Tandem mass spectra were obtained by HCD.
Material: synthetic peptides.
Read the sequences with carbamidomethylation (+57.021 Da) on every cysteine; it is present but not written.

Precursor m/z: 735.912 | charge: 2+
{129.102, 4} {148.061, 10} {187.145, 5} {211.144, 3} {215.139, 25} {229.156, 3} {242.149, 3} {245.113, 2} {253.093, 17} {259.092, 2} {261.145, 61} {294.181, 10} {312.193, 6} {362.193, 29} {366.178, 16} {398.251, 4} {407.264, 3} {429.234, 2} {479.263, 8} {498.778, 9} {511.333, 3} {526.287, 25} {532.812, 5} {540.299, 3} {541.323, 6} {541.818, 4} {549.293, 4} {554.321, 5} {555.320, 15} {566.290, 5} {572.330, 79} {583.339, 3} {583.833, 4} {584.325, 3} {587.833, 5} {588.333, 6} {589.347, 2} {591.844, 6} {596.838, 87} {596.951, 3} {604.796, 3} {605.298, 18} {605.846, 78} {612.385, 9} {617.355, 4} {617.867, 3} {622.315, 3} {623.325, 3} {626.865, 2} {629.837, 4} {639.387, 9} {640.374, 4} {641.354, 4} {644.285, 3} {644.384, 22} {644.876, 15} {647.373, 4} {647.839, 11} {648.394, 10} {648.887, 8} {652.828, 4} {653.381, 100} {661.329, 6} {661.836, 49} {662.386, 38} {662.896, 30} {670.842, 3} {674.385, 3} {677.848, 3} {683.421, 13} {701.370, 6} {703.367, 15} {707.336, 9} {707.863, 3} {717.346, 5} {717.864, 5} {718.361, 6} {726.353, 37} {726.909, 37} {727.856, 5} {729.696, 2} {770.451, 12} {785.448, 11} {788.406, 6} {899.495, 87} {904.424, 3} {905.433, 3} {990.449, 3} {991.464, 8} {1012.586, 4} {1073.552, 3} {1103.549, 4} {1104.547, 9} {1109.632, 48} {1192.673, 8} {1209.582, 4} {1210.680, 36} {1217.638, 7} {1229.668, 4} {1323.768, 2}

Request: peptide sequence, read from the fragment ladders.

The precursor at m/z 735.912 with charge 2+ has a neutral mass of 1469.809 Da.

Starting from water plus a proton (19.018), the y series reads from the C-terminus:
y1 148.061: +129.043 = E
y2 261.145: +113.084 = L/I
y3 362.193: +101.048 = T
y5 572.330: +210.137 = maybe L/I + P; order not shown
y6 701.370: +129.040 = E
y7 788.406: +87.036 = S
y? 1229.668: +441.262 = an open gap
Mass difference, last y ion to MH+: 241.15 = maybe L/I + Q; order not shown

b ions in order from the N-terminus, measured from a proton (1.007):
b2 242.149: +241.142 = maybe L/I + Q; order not shown
b3 398.251: +156.102 = R
b4 511.333: +113.082 = L/I
b5 612.385: +101.052 = T
b6 683.421: +71.036 = A
b7 770.451: +87.030 = S
b8 899.495: +129.044 = E
b10 1109.632: +210.137 = maybe L/I + P; order not shown
b11 1210.680: +101.048 = T
b12 1323.768: +113.088 = L/I
The whole peptide (MH+ - H2O) lies 129.04 above the last b ion, matching E

Partial sequence: <241.142>RLTASE<210.137>TLE. Read L as L or I.

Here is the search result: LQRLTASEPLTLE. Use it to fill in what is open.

- LQ: calculated 241.143, observed 241.142
- PL: calculated 210.137, observed 210.137
The peptide's calculated mass is 1469.809 Da.

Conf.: high
Peaks accounted for: b12-H2O 2+ = 653.381 | b11-H2O 2+ = 596.838 | b8 = 899.495 | y5 = 572.330 | b11 2+ = 605.846 | y2 = 261.145 | b10 = 1109.632 | b12 2+ = 662.386 | p-H2O 2+ = 726.909 | b11 = 1210.680 | y3 = 362.193 | int(LT) = 215.139 | b10 2+ = 555.320 | b6 = 683.421 | b7 = 770.451 | y1 = 148.061 | int(PLT-H2O) = 294.181 | b5 = 612.385 | b9 2+ = 498.778 | b11-H2O = 1192.673 | y6 = 701.370 | int(PLT) = 312.193 | y7 = 788.406 | int(LT-CO) = 187.145 | y5-H2O = 554.321 | b3 = 398.251 | y11 = 1229.668 | b4 = 511.333 | int(PL) = 211.144 | b2 = 242.149 | b12 = 1323.768